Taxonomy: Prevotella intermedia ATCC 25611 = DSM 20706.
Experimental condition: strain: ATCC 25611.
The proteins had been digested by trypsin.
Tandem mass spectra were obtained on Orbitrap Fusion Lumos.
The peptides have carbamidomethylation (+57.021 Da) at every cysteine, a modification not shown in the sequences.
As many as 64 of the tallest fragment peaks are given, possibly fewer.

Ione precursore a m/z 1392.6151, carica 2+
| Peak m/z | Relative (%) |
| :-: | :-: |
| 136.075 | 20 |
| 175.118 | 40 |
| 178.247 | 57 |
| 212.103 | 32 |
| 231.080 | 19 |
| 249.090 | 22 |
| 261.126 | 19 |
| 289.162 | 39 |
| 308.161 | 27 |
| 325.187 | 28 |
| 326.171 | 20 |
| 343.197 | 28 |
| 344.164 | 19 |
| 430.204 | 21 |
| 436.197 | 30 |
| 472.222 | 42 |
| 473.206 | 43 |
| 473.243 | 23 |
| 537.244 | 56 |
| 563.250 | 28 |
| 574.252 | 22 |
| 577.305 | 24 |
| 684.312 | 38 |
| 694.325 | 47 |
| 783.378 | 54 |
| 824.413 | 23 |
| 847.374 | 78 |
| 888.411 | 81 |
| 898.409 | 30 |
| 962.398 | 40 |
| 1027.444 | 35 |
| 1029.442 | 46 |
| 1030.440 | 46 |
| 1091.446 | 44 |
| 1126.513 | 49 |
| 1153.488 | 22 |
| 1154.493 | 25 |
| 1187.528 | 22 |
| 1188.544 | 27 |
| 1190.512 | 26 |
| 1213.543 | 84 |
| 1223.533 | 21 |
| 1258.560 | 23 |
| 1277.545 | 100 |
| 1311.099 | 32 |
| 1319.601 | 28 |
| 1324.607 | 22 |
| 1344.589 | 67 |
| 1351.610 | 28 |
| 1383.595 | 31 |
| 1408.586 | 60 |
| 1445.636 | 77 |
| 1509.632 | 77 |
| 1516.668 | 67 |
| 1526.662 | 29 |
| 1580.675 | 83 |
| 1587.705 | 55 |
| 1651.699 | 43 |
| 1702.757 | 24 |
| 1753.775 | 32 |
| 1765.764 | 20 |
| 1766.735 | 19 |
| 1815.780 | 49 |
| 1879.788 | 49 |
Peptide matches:
  QTIM[Oxidation]TSNLNNAATMSVEDYFTM[Oxidation]NR 0.99
Mods: oxidation on M4 and oxidation on M22
Monoisotopic mass: 2783.2201 Da
Explained intensity: 70%
Observed mass: 2783.216 Da
Fragment annotation:
175.118  y1
289.162  y2
436.197  y3
537.244  y4
684.312  y5
847.374  y6
962.398  y7
1091.446  y8
1190.512  y9
1277.545  y10
1408.586  y11
1509.632  y12
1580.675  y13
1651.699  y14
1765.764  y15
1879.788  y16
343.197  b3
473.243  y4-CH4SO
783.378  y6-CH4SO
898.409  y7-CH4SO
1027.444  y8-CH4SO
1126.513  y9-CH4SO
1213.543  y10-CH4SO
1344.589  y11-CH4SO
1445.636  y12-CH4SO
1516.668  y13-CH4SO
1587.705  y14-CH4SO
212.103  b2-H2O
325.187  b3-H2O
326.171  b3-NH3
472.222  b4-H2O
473.206  b4-NH3
574.252  b5-NH3
888.411  b8-NH3
1187.528  b11-NH3
231.080  internal M[Oxidation]T-H2O
249.090  internal M[Oxidation]T
261.126  internal IM[Oxidation]
136.075  imm(Y)